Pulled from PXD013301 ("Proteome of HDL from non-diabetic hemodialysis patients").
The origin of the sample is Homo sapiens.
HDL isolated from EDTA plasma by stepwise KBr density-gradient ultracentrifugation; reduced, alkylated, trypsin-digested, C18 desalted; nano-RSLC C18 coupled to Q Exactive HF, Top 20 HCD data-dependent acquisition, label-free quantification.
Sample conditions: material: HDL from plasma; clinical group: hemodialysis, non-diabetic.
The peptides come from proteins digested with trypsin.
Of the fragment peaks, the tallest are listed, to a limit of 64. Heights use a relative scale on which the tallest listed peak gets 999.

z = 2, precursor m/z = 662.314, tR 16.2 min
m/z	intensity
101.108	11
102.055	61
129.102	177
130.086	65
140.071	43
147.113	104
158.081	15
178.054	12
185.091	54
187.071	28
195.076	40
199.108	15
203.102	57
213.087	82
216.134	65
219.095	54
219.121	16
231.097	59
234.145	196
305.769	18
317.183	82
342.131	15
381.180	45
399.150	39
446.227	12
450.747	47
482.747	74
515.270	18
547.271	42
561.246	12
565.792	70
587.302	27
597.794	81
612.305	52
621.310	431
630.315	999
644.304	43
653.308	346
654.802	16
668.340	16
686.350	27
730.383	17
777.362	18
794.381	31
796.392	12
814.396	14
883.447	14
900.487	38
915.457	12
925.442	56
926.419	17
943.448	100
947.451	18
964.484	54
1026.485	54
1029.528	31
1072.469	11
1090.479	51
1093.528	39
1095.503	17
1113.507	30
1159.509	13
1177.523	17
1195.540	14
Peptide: ETEGLRQEM[Oxidation]SK (99%)
Modified residues: oxidation on M9
Monoisotopic mass: 1322.6136 Da
Cleavages seen: 9 of 10
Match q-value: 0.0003
Organism: Homo sapiens
Residues the ladder does not order: G4-L5
What each peak is: imm K (101.11), a1 (102.06), y1-18 (129.10), y1-17 (130.09), y1 (147.11), internal EG (187.07), a2 (203.10), b2-18 (213.09), y2-18 (216.13), b2 (231.10), y2 (234.15), y3-64 (317.18), b3-18 (342.13), y3 (381.18), b4-18 (399.15), y4-64 (446.23), y8-64^2+ (450.75), y8^2+ (482.75), y9-64^2+ (515.27), y9^2+ (547.27), internal RQEM[Oxidation] (561.25), y10-64^2+ (565.79), y10^2+ (597.79), parent-64^2+ (630.32), parent-18^2+ (653.31), b6-18 (668.34), b6 (686.35), y6-64 (730.38), y6-17 (777.36), y6 (794.38), b7-18 (796.39), b7 (814.40), y8-64 (900.49), a8 (915.46), b8-18 (925.44), b8-17 (926.42), b8 (943.45), y8-17 (947.45), y8 (964.48), b9-64 (1026.49), y9-64 (1029.53), b9-18 (1072.47), b9 (1090.48), y9 (1093.53), b10-18 (1159.51), b10 (1177.52)